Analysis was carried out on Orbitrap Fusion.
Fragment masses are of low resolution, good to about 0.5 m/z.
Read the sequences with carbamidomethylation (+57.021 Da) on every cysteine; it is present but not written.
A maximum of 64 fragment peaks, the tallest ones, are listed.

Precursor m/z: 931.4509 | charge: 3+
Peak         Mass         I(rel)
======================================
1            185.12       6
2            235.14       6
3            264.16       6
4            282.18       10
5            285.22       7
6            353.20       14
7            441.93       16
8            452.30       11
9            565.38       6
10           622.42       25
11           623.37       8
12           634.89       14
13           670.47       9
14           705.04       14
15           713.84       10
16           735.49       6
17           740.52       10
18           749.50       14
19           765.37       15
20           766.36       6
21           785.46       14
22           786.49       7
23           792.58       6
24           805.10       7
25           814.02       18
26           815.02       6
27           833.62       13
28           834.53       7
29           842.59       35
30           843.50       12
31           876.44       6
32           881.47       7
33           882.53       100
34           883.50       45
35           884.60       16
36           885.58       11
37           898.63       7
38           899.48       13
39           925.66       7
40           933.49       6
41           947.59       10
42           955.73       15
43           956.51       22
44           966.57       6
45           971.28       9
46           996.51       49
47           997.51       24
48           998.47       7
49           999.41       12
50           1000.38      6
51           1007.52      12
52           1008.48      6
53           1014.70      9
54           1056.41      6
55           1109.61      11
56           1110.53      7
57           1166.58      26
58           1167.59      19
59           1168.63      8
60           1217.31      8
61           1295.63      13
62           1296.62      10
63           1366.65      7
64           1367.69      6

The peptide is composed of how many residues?
It contains 29 residues.

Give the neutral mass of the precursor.
That works out to 2791.331 Da: (m/z − 1.00728) × 3.

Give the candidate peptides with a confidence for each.
TGSGGPGNHPHGPDASAEGLNPYGLVAPR(+10.01) [high]

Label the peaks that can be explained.
185.12 is y1; 264.16 is y2-H2O; 282.18 is y2; 285.22 is b4-H2O; 353.20 is y3; 441.93 is y8++; 452.30 is y4; 565.38 is y5; 622.42 is y6; 623.37 is y6 isotope; 634.89 is b14++; 670.47 is b15++; 713.84 is b16++; 740.52 is b17-H2O++; 749.50 is b17++; 765.37 is b9; 766.36 is b9 isotope; 785.46 is y7; 786.49 is y7 isotope; 814.02 is b18++; 842.59 is b19++; 882.53 is y8; 883.50 is y8 isotope; 925.66 is precursor-H2O+++; 955.73 is b21++; 996.51 is y9; 997.51 is y9 isotope; 999.41 is b11; 1000.38 is b11 isotope; 1014.70 is y20++; 1056.41 is b12; 1109.61 is y10; 1110.53 is y10 isotope; 1166.58 is y11; 1167.59 is y11 isotope; 1217.31 is y24++; 1295.63 is y12 or b28-H2O++; 1366.65 is y13; 1367.69 is y13 isotope

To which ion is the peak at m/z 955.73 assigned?
The m/z 955.73 peak is b21++, meaning the first 21 residues (TGSGGPGNHPHGPDASAEGLN), charge 2+.